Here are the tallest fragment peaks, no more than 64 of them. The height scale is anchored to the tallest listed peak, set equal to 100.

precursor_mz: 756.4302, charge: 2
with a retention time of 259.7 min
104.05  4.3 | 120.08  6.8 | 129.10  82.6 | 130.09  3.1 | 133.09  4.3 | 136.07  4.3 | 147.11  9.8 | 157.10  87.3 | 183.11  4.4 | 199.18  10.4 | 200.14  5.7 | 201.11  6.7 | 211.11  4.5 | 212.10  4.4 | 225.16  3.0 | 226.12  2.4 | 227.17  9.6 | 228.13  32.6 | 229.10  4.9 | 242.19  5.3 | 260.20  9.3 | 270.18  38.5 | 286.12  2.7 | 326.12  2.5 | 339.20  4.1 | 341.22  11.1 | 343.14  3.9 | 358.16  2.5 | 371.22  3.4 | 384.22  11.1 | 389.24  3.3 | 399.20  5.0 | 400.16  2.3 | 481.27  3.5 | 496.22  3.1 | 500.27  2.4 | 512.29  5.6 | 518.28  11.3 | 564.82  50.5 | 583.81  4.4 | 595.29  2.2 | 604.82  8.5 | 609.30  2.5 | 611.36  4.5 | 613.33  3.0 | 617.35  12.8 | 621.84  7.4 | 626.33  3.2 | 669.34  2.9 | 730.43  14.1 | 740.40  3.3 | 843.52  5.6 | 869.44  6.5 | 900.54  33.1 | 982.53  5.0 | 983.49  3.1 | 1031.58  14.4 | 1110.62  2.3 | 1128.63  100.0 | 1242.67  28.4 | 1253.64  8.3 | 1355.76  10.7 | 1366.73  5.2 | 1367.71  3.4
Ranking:
#1 [+43.0058]-IINPMGLLVEELK (prob. 99%)
Modifications: carbamylation on the N-terminus; Monoisotopic mass: 1510.8429 Da; Matched intensity: 85%; Bonds covered: 12 of 12; From protein: Large ribosomal subunit protein mL44 (MRPL44, Q9H9J2); Species: Homo sapiens; Measured neutral mass: 1510.846 Da
Peak identities: 104.05 [immonium M]; 129.10 [a1]; 130.09 [y1-NH3]; 147.11 [y1]; 157.10 [b1]; 199.18 [int(LL-CO)]; 200.14 [int(IN-CO)]; 201.11 [int(PM-CO)]; 212.10 [int(NP)]; 227.17 [int(LL)]; 228.13 [int(IN)]; 229.10 [int(PM)]; 242.19 [a2]; 260.20 [y2]; 270.18 [b2]; 343.14 [int(NPM)]; 358.16 [int(VEE)]; 384.22 [b3]; 389.24 [y3]; 399.20 [int(PMGL)]; 400.16 [int(NPMG)]; 481.27 [b4]; 500.27 [y4-H2O]; 512.29 [int(PMGLL)]; 518.28 [y4]; 564.82 [y10++]; 595.29 [b5-NH3]; 611.36 [int(PMGLLV)]; 617.35 [y5]; 621.84 [y11++]; 669.34 [b6]; 730.43 [y6]; 843.52 [y7]; 900.54 [y8]; 1031.58 [y9]; 1110.62 [y10-H2O]; 1128.63 [y10]; 1242.67 [y11]; 1355.76 [y12]

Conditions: Source organism: Homo sapiens. The digestion used trypsin. Ion dissociation was performed by HCD.